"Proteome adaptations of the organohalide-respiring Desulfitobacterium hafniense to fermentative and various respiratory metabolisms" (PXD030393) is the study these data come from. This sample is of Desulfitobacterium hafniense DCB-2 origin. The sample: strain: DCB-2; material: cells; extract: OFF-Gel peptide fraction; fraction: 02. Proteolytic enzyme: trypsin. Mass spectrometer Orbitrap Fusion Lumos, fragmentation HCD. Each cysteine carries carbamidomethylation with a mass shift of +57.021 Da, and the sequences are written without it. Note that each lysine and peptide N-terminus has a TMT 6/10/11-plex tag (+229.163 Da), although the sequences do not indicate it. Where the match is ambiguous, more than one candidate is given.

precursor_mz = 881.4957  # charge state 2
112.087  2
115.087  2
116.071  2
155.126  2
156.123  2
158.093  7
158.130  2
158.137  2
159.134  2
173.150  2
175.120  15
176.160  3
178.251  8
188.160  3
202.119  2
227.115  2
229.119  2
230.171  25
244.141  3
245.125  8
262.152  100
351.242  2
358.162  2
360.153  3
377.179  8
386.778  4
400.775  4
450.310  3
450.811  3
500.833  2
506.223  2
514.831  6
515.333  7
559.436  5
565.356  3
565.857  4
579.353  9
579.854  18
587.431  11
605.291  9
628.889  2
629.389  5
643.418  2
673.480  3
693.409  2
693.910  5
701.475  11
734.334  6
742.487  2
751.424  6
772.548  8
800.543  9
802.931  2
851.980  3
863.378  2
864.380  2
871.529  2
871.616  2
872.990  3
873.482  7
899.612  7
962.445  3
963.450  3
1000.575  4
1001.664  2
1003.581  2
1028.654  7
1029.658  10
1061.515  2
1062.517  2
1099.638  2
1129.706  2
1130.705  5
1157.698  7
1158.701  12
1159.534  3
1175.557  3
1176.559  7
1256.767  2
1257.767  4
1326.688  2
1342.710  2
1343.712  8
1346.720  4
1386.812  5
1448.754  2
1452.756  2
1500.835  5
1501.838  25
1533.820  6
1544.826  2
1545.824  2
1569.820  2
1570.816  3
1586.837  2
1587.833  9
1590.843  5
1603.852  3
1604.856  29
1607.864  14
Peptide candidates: {"KNVVEEVEDSR": "99%"}
Modified residues: only the fixed ones; Chemical formula: C69[13C]8H130N18[15N]2O26; Backbone bonds with an ion: 10 of 10; Measured neutral mass: 1760.977 Da
Fragment matches: 175.12 (y1); 262.15 (y2); 377.18 (y3); 506.22 (y4); 605.29 (y5); 734.33 (y6); 863.38 (y7); 962.45 (y8); 1061.52 (y9); 1175.56 (y10); 587.43 (b1); 701.48 (b2); 800.54 (b3); 899.61 (b4); 1028.65 (b5); 514.83 (b5^2+); 1157.70 (b6); 579.35 (b6^2+); 1256.77 (b7); 628.89 (b7^2+); 693.41 (b8^2+); 1500.84 (b9); 158.09 (y1-17); 244.14 (y2-18); 245.13 (y2-17); 360.15 (y3-17); 559.44 (a1); 673.48 (a2); 772.55 (a3); 871.62 (a4); 1129.71 (a6); 229.12 (internal VE); 358.16 (internal VEE); 112.09 (Imm-R-17); 230.17 (whole tag); 515.33 (b5^2+ M+1); 963.45 (y8 M+1)